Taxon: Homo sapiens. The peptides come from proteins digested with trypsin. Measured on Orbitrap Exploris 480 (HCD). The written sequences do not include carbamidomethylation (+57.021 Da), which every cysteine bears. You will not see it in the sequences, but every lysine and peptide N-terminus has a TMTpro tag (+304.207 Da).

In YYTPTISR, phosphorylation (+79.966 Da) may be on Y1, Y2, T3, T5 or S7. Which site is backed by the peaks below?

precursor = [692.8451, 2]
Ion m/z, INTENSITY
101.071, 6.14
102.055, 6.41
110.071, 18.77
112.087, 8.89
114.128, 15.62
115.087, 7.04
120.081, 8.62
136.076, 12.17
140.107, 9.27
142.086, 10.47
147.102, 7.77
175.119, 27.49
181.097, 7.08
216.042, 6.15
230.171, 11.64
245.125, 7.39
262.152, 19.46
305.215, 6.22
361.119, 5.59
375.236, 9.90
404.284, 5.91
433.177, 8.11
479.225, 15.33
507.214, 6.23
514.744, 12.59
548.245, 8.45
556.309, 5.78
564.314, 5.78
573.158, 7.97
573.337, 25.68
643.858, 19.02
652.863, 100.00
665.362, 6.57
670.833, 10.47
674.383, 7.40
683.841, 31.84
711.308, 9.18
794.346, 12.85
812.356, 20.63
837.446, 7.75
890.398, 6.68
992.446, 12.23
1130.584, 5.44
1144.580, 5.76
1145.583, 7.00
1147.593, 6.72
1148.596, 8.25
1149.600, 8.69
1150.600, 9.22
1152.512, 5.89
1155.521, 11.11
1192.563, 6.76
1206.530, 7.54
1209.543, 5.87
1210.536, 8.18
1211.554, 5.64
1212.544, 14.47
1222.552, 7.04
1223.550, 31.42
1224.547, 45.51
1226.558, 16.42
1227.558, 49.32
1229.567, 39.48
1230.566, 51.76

The site turns out to be Y1: Y(ph)YTPTISR. Y1, not Y2, is consistent with b1+ at 548.245 and y7+ at 837.446. There is a fit between b1+ at 548.245, b2+ at 711.308 and y7+ at 837.446 and Y1, and none between b1+ at 548.245, b2+ at 711.308 and y7+ at 837.446 and T3. A modification at Y1 accounts for y5+ at 573.337, b2+ at 711.308 and b3+ at 812.356, whereas one at T5 does not.

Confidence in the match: 0.99
Assignments:
  175.119 y1+
  262.152 y2+
  375.236 y3+
  573.337 y5+
  674.383 y6+
  837.446 y7+
  548.245 b1+
  711.308 b2+
  812.356 b3+
  245.125 y2-NH3+
  556.309 y5-NH3+
  794.346 b3-H2O+
  992.446 b5-H2O+
  1192.563 b7-H2O+
  643.858 p-H3PO4++
  683.841 p-H2O++
  112.087 immonium R-NH3
  136.076 immonium Y
  216.042 immonium Y(ph)
  305.215 intact tag